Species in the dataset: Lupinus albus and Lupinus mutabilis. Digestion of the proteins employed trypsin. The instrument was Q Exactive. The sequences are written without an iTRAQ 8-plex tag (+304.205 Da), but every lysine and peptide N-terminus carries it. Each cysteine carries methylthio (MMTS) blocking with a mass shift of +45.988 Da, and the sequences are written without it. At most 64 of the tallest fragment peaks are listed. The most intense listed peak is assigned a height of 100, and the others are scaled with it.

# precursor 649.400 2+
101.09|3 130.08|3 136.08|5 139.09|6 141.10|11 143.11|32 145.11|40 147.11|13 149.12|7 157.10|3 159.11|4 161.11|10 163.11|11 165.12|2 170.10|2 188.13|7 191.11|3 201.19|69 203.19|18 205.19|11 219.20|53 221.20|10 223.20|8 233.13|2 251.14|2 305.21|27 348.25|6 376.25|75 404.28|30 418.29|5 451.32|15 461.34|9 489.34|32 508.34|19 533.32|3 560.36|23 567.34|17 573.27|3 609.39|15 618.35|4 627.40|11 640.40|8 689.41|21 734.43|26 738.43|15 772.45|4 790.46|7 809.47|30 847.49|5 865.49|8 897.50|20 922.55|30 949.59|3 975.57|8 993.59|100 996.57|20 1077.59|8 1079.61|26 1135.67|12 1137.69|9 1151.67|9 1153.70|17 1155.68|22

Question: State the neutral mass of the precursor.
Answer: With 1.00728 as the proton mass, (m/z − 1.00728) × 2 = 1296.785 Da.

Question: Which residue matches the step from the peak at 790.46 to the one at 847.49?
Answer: The gap is 57.03, which matches glycine (G), residue mass 57.02.

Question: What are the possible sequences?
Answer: ALAETGK
Chance of being right: 0.99
Could also be: none

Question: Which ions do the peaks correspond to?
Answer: 305.21: cleaved tag | 348.25: a1 | 376.25: b1 | 451.32: y1 | 461.34: a2 | 489.34: b2 | 508.34: y2 | 560.36: b3 | 609.39: y3 | 640.40: precursor-H2O++ | 689.41: b4 | 738.43: y4 | 772.45: b5-H2O | 790.46: b5 | 809.47: y5 | 847.49: b6 | 922.55: y6